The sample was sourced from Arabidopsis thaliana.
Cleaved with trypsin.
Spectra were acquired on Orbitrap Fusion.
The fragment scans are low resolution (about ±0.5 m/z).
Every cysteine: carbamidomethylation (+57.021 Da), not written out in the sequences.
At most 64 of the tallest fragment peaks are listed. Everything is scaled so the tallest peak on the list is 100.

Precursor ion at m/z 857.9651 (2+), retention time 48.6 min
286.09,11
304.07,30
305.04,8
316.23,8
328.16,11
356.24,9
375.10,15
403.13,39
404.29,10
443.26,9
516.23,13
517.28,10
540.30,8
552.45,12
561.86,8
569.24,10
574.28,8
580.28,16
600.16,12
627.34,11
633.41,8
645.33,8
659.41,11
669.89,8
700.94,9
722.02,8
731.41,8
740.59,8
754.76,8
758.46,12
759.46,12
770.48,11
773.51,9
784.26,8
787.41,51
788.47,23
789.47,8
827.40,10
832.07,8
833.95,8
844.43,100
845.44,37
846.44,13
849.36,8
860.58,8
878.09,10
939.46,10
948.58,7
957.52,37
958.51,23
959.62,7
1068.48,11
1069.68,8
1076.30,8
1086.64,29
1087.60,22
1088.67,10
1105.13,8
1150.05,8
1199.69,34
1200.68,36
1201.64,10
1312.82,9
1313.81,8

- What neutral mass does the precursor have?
  It is 1713.916 Da, since (m/z − 1.00728) × 2 gives that value.

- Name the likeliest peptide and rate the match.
  #1 STDVILEIGPGTGNLTK	confident

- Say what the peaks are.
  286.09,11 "b3-18"
304.07,30 "b3"
305.04,8 "?"
316.23,8 "?"
328.16,11 "?"
356.24,9 "?"
375.10,15 "a4"
403.13,39 "b4"
404.29,10 "b4+i"
443.26,9 "?"
516.23,13 "b5"
517.28,10 "?"
540.30,8 "?"
552.45,12 "?"
561.86,8 "?"
569.24,10 "?"
574.28,8 "?"
580.28,16 "?"
600.16,12 "?"
627.34,11 "?"
633.41,8 "y6"
645.33,8 "?"
659.41,11 "?"
669.89,8 "?"
700.94,9 "?"
722.02,8 "?"
731.41,8 "?"
740.59,8 "?"
754.76,8 "?"
758.46,12 "b7"
759.46,12 "?"
770.48,11 "?"
773.51,9 "?"
784.26,8 "?"
787.41,51 "y8"
788.47,23 "y8+i"
789.47,8 "?"
827.40,10 "y9-17"
832.07,8 "?"
833.95,8 "?"
844.43,100 "y9"
845.44,37 "y9+i"
846.44,13 "?"
849.36,8 "?"
860.58,8 "?"
878.09,10 "?"
939.46,10 "y10-18"
948.58,7 "?"
957.52,37 "y10"
958.51,23 "y10+i"
959.62,7 "?"
1068.48,11 "?"
1069.68,8 "?"
1076.30,8 "?"
1086.64,29 "y11"
1087.60,22 "y11+i"
1088.67,10 "?"
1105.13,8 "?"
1150.05,8 "?"
1199.69,34 "y12"
1200.68,36 "?"
1201.64,10 "?"
1312.82,9 "y13"
1313.81,8 "y13+i"

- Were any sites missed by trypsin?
  No site was missed.